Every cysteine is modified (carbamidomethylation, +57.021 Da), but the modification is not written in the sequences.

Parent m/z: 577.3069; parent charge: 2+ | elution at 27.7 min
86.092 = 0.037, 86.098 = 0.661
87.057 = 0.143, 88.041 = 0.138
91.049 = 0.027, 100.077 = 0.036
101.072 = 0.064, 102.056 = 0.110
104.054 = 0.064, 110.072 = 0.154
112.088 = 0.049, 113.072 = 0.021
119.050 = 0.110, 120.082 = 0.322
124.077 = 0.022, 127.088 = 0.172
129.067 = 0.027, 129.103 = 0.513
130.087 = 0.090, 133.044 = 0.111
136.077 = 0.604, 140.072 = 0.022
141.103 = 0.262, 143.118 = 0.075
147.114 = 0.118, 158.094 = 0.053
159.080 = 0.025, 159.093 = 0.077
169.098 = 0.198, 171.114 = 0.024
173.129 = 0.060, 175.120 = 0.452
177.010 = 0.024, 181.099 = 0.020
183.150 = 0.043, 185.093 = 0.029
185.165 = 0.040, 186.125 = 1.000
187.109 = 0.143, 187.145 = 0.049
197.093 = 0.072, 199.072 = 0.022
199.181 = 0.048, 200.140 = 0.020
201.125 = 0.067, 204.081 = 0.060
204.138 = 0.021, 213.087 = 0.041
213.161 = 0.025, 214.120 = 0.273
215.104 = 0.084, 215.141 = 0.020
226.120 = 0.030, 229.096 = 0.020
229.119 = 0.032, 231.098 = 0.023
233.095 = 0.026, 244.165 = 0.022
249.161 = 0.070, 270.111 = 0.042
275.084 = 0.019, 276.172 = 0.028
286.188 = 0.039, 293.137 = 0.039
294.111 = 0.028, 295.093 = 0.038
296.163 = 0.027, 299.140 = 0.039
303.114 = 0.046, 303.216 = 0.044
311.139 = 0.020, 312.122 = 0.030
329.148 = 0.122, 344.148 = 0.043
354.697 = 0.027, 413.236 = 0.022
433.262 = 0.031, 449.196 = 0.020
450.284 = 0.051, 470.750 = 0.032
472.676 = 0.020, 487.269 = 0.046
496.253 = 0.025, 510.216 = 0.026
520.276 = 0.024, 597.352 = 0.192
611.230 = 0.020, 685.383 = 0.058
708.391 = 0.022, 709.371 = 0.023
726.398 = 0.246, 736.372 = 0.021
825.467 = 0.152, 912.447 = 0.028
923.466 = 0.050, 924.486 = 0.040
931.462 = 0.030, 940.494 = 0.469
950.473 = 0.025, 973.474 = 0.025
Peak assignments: y1 +R 175.120 | y2 +K 303.216 | y3 +F 450.284 | y4 +F 597.352 | y5 +E 726.398 | y6 +V 825.467 | y6++ 413.236 | y7 +D 940.494 | y7++ 470.750 | b2 +NV 214.120 | b3 +D 329.148 | y1-NH3 158.094 | y2-NH3 286.188 | y3-NH3 433.262 | y5-H2O 708.391 | y5-NH3 709.371 | y5-H2O++ 354.697 | y7-NH3 923.466 | b2-NH3 197.093 | b3-H2O 311.139 | b3-NH3 312.122 | a1 87.057 | a2 186.125 | int VD-CO 187.109 | int VE-CO 201.125 | int VD 215.104 | int VE 229.119 | int FK 276.172 | int DVE 344.148 | imm. D 88.041 | imm. E 102.056 | imm. R-NH3 112.088 | imm. F 120.082
Best match: NVDVEFFKR
Chance of being right: 0.99
Molecular formula: C53H80N14O15 | Share of listed intensity explained: 48% | Cleavages seen: 7 of 8 | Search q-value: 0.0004 | From protein: Microtubule-associated protein 1B (Map1b, P14873) | Location: 2367-2375 | Protein's organism: Mus musculus | Order taken from the database: N1-V2

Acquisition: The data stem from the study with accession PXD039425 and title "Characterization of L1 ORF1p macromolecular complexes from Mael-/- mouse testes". Sample: Mus musculus. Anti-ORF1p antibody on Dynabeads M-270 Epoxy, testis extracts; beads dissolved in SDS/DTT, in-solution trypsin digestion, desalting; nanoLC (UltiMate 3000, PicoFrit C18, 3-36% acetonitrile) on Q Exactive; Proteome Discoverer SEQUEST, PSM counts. Conditions of this sample: strain: C57BL/6; material: testis extract; genotype: Mael knockout; time: 3 months of age; treatment: anti-ORF1p immunoprecipitation; rnase treatment: none. Protease: trypsin. Fragmentation: HCD; instrument: Q Exactive.